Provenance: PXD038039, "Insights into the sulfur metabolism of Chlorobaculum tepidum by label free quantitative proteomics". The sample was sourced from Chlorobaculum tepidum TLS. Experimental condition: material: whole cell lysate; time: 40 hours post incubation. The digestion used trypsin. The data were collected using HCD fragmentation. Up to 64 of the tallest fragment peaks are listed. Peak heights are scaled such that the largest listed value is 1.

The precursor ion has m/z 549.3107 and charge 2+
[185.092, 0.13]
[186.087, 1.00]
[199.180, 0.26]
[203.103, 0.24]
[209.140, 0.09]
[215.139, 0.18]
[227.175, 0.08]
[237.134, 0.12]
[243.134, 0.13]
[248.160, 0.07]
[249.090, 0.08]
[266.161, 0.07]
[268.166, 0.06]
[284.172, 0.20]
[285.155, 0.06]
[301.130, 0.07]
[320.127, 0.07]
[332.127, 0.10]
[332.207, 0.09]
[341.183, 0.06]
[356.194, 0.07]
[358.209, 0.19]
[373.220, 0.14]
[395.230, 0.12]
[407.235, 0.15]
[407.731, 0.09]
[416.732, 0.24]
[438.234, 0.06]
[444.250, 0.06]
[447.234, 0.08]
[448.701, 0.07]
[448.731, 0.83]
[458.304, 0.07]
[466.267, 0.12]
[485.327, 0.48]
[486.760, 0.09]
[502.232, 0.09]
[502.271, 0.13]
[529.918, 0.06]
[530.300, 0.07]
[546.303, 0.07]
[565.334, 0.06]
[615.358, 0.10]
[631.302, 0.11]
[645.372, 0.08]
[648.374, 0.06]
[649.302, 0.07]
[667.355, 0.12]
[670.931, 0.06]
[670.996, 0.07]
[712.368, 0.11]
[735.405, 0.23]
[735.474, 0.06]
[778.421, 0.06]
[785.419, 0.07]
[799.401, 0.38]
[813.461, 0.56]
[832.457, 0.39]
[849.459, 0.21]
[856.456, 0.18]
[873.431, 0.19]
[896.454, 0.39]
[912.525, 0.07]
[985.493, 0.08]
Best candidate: GQVPAVVYHK
ID confidence: 99%
Other candidates: n/a
Modifications: none | Error: +3.6 ppm | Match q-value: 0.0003 | From protein: Large ribosomal subunit protein bL25 (rplY, Q8KCQ1) | Organism: Chlorobaculum tepidum | Peptide ends: one end was not made by the enzyme | Order taken from the database: G1-Q2, P4-A5, H9-K10
Fragment matches: 186.087 = b2, 266.161 = y2-H2O, 268.166 = VPA internal, 284.172 = y2, 285.155 = b3, 407.235 = y7++, 447.234 = y3, 530.300 = PAVVY internal, 546.303 = y4, 645.372 = y5, 667.355 = PAVVYH internal, 813.461 = y7, 912.525 = y8